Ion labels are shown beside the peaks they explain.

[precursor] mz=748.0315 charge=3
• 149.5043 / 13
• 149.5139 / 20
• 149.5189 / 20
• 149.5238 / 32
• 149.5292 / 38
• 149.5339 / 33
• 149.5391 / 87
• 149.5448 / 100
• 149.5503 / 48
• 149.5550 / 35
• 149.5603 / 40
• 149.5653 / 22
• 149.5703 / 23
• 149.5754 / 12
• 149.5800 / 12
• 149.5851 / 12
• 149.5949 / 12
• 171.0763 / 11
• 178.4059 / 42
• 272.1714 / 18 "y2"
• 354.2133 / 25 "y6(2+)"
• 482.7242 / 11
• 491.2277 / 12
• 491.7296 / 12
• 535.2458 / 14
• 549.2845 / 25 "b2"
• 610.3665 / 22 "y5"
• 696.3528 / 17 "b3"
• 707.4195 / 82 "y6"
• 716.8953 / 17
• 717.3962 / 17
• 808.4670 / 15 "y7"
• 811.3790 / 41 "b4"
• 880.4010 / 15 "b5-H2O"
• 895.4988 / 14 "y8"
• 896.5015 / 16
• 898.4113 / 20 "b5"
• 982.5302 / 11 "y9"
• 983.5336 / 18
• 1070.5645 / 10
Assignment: [TMTpro]-EDFDSTSSSSSTPPLQPR [0.99]
Molecular formula: C88[13C]7H149N23[15N]2O37; Monoisotopic mass: 2241.0722 Da; Precursor error: +0.2 ppm; Explained intensity: 29%; Backbone bonds with an ion: 10 of 17; Taxon: Homo sapiens; Stretches of unproven order: E1-D2, T6-S9, P14-Q16, P17-R18

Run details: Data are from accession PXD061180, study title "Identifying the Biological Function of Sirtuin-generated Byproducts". Source species: Homo sapiens. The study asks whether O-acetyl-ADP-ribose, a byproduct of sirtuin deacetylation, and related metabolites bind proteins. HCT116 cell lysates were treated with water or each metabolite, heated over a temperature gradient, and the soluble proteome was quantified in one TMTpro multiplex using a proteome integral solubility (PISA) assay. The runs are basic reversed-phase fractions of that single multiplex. Conditions of this sample: strain: HCT116; material: cell lysate; extract: soluble fraction after 48-58 °C heat gradient; multiplexed treatments: water control, O-acetyl-ADP-ribose, ADP-ribose, nicotinamide, NAD, AMP (1 mM each). Digest: trypsin. Data were collected with HCD fragmentation on Orbitrap Fusion Lumos.